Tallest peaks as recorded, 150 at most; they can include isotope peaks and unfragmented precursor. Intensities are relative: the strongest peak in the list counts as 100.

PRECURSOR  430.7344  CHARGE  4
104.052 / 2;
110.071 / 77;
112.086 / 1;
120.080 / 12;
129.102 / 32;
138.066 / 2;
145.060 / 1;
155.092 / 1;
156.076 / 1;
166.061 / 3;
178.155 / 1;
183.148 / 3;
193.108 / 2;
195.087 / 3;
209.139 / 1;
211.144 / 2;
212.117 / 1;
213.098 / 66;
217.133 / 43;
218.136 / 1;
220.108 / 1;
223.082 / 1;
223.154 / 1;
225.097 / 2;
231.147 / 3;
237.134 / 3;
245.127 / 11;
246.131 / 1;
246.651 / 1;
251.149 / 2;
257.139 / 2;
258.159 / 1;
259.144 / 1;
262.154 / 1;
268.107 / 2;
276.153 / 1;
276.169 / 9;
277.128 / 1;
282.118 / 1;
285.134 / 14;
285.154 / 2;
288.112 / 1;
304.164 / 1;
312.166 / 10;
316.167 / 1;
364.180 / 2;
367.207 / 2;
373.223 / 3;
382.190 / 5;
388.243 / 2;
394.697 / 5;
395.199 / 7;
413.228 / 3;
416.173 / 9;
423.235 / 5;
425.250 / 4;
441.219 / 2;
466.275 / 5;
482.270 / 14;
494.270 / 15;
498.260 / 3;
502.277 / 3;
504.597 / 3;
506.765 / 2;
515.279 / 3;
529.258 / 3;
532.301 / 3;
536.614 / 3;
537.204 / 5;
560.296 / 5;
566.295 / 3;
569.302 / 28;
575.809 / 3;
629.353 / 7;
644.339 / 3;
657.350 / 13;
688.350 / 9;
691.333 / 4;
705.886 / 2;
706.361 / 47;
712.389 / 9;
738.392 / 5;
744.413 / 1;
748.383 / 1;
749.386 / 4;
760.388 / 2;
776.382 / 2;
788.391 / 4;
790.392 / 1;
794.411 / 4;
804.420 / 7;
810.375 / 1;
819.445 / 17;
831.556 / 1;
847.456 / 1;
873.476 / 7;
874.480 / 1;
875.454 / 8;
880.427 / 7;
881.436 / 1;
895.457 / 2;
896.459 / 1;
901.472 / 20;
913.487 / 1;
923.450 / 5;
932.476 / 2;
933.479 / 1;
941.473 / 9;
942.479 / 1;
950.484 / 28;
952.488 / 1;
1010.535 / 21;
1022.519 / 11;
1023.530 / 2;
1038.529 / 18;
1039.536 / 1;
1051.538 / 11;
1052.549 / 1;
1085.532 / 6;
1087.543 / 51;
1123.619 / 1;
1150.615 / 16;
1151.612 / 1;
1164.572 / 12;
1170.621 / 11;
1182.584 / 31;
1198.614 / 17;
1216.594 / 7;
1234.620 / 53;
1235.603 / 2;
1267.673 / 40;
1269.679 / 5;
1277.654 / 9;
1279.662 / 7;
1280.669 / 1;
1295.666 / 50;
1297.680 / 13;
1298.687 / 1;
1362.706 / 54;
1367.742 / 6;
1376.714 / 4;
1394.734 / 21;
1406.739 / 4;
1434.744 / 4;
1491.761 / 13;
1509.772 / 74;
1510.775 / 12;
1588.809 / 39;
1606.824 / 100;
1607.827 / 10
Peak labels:
213.10  y2 +HG
312.17  y3 +V
425.25  y4 +L
482.27  y5 +G
569.30  y6 +S
285.15  y6++
706.36  y7 +H
819.45  y8 +L
950.48  y9 +M
1087.54  y10 +H
1234.62  y11 +F
1362.71  y12 +K
1509.77  y13 +F
1606.82  y14 +P
211.14  b2 +IP
901.47  b7
1295.67  b11
195.09  y2-H2O
276.15  y6-H2O++
688.35  y7-H2O
932.48  y9-H2O
1216.59  y11-H2O
1491.76  y13-H2O
1588.81  y14-H2O
1277.65  b11-H2O
183.15  a2
873.48  a7
1267.67  a11
145.06  int. SG
209.14  int. VH-CO
217.13  int. PF-CO
223.15  int. LH-CO
225.10  int. HS
237.13  int. VH
245.13  int. PF
251.15  int. LH
257.14  int. FH-CO
276.17  int. FK
282.12  int. HSG
285.13  int. FH
373.22  int. PFK
382.19  int. HML
413.23  int. KFH
416.17  int. FHM
423.24  int. FKF
529.26  int. FHML
560.30  int. FKFH
657.35  int. PFKFH
788.39  int. PFKFHM
104.05  imm M
110.07  imm H
120.08  imm F
218.14  int. PF-CO iso1
246.13  int. PF iso1
874.48  a7 iso1
933.48  y9-H2O iso1
1510.78  y13 iso1
1607.83  y14 iso1
Leading candidate: IPFKFHMLHSGLVHG
Confidence: firm
Elemental formula: C82H122N22O17S
Calculated monoisotopic mass: 1718.9079 Da
Explained intensity: 69%
Bonds covered: 13 of 14
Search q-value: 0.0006
Species: Bos taurus
Neutral mass: 1718.908 Da

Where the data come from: The sample under study is from Bos taurus. No digest: the peptides were measured without adding a protease.